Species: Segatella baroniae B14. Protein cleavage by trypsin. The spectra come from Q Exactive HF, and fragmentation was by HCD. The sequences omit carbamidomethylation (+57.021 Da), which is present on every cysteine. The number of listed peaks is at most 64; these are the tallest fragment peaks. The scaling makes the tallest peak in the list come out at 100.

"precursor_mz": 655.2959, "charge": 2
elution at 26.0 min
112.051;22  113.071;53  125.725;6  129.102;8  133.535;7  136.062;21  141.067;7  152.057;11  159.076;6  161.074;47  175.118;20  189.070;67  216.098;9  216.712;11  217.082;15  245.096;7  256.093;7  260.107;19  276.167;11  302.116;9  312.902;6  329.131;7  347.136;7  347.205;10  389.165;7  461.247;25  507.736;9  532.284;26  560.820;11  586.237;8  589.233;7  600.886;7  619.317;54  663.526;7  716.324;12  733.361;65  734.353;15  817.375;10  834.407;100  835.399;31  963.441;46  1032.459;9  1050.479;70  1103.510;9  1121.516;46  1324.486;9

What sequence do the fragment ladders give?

The uncharged mass of the precursor at m/z 655.2959 (2+) is 1308.577 Da.

The y ions, taken from the C-terminus, build up from water plus a proton (19.018):
y1 175.118: +156.100 = R
y2 276.167: +101.049 = T
y3 347.205: +71.038 = A
y4 461.247: +114.042 = N
y5 532.284: +71.037 = A
y6 619.317: +87.033 = S
y7 733.361: +114.044 = N
y8 834.407: +101.046 = T
y9 963.441: +129.034 = E
y10 1050.479: +87.038 = S
y11 1121.516: +71.037 = A
The last y ion falls 188.07 short of MH+, which corresponds to a gap that may be G + M, or S + T (this step gives no order)

Start at 1.007 (a proton) and follow the b series from the N-terminus:
b2 189.070: +188.063 = a gap that may be G + M, or S + T (this step gives no order)
b3 260.107: +71.037 = A
b4 347.136: +87.029 = S

The steps fix <gap 188.063>ASETNSANATR, where a mass stands for residues that they leave open.

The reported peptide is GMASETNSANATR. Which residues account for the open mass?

Gap 188.063 -> GM (188.062)
Peptide mass: 1308.573 Da (calculated).

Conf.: 0.99
Interpreted peaks: AS-H2O internal at 141.067, AS internal at 159.076, a2 at 161.074, y1 at 175.118, b2 at 189.070, TN internal at 216.098, SE internal at 217.082, b3 at 260.107, y2 at 276.167, b4-H2O at 329.131, b4 at 347.136, y3 at 347.205, ASET internal at 389.165, y4 at 461.247, y5 at 532.284, y6 at 619.317, y7-NH3 at 716.324, y7 at 733.361, y8-NH3 at 817.375, y8 at 834.407, y9 at 963.441, y10-H2O at 1032.459, y10 at 1050.479, y11-H2O at 1103.510, y11 at 1121.516